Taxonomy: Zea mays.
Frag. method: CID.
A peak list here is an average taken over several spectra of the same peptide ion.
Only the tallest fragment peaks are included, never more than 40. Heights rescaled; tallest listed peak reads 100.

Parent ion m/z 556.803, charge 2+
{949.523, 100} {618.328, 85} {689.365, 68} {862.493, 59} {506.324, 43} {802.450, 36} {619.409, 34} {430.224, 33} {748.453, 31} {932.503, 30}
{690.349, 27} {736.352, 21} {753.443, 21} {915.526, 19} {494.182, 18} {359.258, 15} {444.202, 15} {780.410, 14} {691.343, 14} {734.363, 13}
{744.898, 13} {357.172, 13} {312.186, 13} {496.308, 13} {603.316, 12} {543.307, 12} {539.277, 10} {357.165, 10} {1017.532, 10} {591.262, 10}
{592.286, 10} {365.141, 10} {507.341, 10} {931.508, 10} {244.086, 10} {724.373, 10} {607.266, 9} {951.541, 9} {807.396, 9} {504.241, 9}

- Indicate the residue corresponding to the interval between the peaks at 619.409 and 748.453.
  Gap 129.044: glutamate (E), residue mass 129.043.

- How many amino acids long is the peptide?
  Residues: 9.

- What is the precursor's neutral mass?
  The value is 1111.591 Da, the product of (m/z − 1.00728) and 2.

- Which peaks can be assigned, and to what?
  359.258: y3, 506.324: y4, 619.409: y5, 748.453: y6, 862.493: y7, 949.523: y8, 365.141: b3, 494.182: b4, 607.266: b5, 931.508: y8-H2O, 932.503: y8-NH3, 244.086: int NE, 357.172: int NEI, 444.202: int SNEI, 504.241: int NEIF

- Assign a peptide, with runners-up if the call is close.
  YSNEIFVLK - secure, 99%